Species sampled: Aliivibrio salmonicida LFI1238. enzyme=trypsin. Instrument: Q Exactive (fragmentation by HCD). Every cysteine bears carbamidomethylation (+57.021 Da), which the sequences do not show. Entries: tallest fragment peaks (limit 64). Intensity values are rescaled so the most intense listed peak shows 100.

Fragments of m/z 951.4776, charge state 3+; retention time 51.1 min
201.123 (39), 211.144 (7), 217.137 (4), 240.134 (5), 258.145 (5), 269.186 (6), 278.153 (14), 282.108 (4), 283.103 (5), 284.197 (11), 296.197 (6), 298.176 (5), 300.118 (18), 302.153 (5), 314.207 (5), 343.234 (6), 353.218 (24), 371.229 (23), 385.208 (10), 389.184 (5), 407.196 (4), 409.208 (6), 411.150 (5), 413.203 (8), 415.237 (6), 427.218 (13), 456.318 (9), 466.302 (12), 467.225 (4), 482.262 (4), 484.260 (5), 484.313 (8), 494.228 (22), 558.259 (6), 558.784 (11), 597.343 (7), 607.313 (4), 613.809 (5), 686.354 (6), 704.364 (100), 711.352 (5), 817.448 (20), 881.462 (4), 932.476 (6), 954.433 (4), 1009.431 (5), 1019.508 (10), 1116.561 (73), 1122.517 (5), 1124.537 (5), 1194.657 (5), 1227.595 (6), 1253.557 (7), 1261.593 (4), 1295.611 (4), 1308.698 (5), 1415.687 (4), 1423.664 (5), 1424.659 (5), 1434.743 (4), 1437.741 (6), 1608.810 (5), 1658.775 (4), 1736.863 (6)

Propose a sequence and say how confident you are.
SIIGLMIESHLNEGNQPSDIPLSEMK (high, 99%)

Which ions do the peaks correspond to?
201.123 b2+; 211.144 int IP; 278.153 y2+; 282.108 int PSD-H2O; 284.197 int IIG; 296.197 b3-H2O+; 298.176 int PLS; 300.118 int PSD; 302.153 int GLM; 314.207 b3+; 343.234 a4+; 353.218 b4-H2O+; 371.229 b4+; 389.184 y3-H2O+; 407.196 y3+; 413.203 int PSDI; 415.237 int IGLM; 427.218 int PLSE; 456.318 a5+; 466.302 b5-H2O+; 467.225 int IESH; 484.313 b5+; 494.228 y4+; 558.259 int PLSEM; 558.784 y10++; 597.343 b6-H2O+; 607.313 y5+; 613.809 y11-H2O++; 686.354 y6-H2O+; 704.364 y6+; 817.448 y7+; 932.476 y8+; 1019.508 y9+; 1116.561 y10+; 1194.657 b11+; 1227.595 y11-NH3+; 1261.593 y23-NH3++; 1308.698 b12+; 1415.687 y13+; 1437.741 b13+; 1608.810 b15+; 1658.775 y15+; 1736.863 b16+

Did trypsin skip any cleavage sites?
None.

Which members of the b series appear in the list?
b2, b3, b4, b5, b11, b12, b13, b15 and b16.

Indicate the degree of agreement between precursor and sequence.
m/z (calc) = 951.4771; error = +0.5 ppm.